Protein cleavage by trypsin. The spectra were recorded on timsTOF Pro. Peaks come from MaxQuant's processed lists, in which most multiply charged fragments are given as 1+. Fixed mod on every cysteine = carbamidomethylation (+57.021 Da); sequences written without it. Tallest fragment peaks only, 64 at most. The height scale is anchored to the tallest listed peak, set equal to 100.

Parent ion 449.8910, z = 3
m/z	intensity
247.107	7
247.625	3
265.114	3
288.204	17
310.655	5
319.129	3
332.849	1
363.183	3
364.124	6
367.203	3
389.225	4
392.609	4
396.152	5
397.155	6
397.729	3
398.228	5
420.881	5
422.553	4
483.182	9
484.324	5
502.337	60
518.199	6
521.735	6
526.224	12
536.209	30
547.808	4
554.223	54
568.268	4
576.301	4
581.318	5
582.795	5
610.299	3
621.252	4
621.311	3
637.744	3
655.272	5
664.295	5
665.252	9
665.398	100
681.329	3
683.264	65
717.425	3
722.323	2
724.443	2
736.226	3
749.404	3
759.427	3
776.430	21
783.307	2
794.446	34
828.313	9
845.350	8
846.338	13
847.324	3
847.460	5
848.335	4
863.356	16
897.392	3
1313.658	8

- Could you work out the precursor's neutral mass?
  1346.651 Da, which is the difference m/z − 1.00728 multiplied by 3.

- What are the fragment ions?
  288.204  y2
502.337  y3
665.398  y4
794.446  y5
397.729  y5++
483.182  b4
554.223  b5
683.264  b6
846.338  b7
484.324  y3-H2O
776.430  y5-H2O
847.460  y6-H2O
364.124  b3-H2O
536.209  b5-H2O
665.252  b6-H2O
828.313  b7-H2O
521.735  b8-H2O++
526.224  a5
655.272  a6

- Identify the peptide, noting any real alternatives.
  1. EHDTAEYK(hib)LR (fairly high, 90%)

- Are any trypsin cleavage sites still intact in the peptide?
  Count: 0.

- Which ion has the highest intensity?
  The peak at m/z 665.398 is the ion y4, which here means the last 4 residues (YKLR), charge 1+.

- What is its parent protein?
  Tyrosine-protein phosphatase non-receptor type 6 (Ptpn6, P29351), residues 384 to 393.